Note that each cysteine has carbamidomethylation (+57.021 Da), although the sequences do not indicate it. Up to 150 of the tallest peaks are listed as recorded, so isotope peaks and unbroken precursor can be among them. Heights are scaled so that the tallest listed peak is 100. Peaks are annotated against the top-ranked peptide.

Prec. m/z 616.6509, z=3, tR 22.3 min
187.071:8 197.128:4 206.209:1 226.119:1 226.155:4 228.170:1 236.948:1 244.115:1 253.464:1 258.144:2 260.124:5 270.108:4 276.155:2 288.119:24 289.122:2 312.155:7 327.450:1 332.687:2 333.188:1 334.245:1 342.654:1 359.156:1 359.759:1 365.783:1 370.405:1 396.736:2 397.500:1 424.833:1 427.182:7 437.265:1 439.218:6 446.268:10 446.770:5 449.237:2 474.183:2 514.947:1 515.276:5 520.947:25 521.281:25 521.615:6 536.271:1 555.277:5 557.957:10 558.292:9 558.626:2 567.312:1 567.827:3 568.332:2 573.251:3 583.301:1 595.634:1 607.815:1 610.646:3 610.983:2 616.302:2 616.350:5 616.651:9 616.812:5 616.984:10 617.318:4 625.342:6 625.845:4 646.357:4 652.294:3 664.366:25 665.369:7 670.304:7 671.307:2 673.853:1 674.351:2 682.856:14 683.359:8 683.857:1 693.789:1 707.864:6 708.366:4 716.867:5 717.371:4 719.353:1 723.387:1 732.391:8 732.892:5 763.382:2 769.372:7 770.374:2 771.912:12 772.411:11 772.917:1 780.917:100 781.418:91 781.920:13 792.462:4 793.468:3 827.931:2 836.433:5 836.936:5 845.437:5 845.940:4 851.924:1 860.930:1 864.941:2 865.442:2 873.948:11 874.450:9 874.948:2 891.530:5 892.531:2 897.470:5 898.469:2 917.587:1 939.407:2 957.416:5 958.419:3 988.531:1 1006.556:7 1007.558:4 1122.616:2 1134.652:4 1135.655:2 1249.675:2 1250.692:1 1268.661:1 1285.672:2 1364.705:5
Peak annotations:
mz,ion
780.917,y13++
781.418,y13++ isotope
521.281,y13+++ isotope
520.947,y13+++
664.366,y5
288.119,b3
682.856,y11++
781.920,y13++ 2nd isotope
771.912,y13-H2O++
772.411,y13-H2O++ isotope
873.948,y15++
616.984,precursor+++ isotope
446.268,y7++
874.450,y15++ isotope
616.651,precursor+++
732.391,y12++
187.071,internal GE
683.359,y11++ isotope
665.369,y5 isotope
670.304,internal PVDDKD
1006.556,y8
312.155,internal PVD
427.182,internal PVDD
439.218,y3
625.342,y10++
521.615,y13+++ 2nd isotope
732.892,y12++ isotope
555.277,internal PVDDK
836.433,y14-H2O++
845.437,y14++
957.416,b9
446.770,y7++ isotope
836.936,y14-H2O++ isotope
1364.705,y11
891.530,y7
260.124,a3
792.462,y6
845.940,y14++ isotope
1134.652,y9
1007.558,y8 isotope
270.108,b3-H2O
625.845,y10++ isotope
197.128,internal PV
226.155,internal KP
617.318,precursor+++ 2nd isotope
646.357,y5-H2O
567.827,y9++
610.646,precursor-H2O+++
793.468,y6 isotope
958.419,b9 isotope
289.122,b3 isotope
892.531,y7 isotope
332.687,y5++
939.407,b9-H2O
258.144,y2-H2O
1249.675,y10
874.948,y15++ 2nd isotope
276.155,y2
671.307,internal PVDDKD isotope
865.442,y15-H2O++ isotope
864.941,y15-H2O++
568.332,y9++ isotope
1135.655,y9 isotope
610.983,precursor-H2O+++ isotope
474.183,internal DDKD
674.351,y11-H2O++ isotope
396.736,y6++
228.170,internal VK
567.312,y4
723.387,y12-H2O++
772.917,y13-H2O++ 2nd isotope
683.857,y11++ 2nd isotope
673.853,y11-H2O++
359.156,internal DDK
333.188,y5++ isotope
437.265,y7-H2O++
First choice: TGEPVDDKDVKPKYEK
How sure: 0.99
Modified residues: none | Elemental formula: C81H130N20O29 | Mass error: -0.2 ppm | Matched intensity: 84% | Bonds covered: 14 of 15 | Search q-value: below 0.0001 | Protein: Fatty acid synthase subunit alpha (CTHT_0037740, G0S866) | Organism: Chaetomium thermophilum

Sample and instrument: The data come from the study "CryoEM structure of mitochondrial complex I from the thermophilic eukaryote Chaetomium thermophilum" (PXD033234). Species sampled: Thermochaetoides thermophila. Experimental condition: material: purified mitochondrial complex I. Digestion enzyme: trypsin. Instrument: Orbitrap Fusion Lumos (fragmentation by HCD).